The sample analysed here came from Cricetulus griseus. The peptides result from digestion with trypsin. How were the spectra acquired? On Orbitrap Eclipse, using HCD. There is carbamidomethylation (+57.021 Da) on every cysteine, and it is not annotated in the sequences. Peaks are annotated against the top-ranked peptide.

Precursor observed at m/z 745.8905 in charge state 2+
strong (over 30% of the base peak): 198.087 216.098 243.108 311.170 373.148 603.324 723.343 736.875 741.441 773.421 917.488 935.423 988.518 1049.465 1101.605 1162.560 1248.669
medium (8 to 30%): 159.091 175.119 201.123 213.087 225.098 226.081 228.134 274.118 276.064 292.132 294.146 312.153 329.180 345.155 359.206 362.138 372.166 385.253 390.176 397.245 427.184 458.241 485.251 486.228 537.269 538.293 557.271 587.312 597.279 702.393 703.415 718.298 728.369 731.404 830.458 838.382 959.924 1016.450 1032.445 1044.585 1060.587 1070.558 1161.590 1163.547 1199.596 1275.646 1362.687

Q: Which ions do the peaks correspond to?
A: 175.119 y1 | 359.206 y3 | 603.324 y5 | 702.393 y6 | 830.458 y7 | 917.488 y8 | 988.518 y9 | 1101.605 y10 | 1248.669 y11 | 243.108 b2 | 390.176 b3 | 225.098 b2-H2O | 226.081 b2-NH3 | 372.166 b3-H2O | 373.148 b3-NH3 | 485.251 b4-H2O | 486.228 b4-NH3 | 557.271 b5-NH3 | 736.875 precursor-H2O²⁺ | 198.087 int. SQ-H2O | 216.098 int. SQ | 228.134 int. QV

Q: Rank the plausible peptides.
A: {"QNFLASQVPFPSR": 0.99}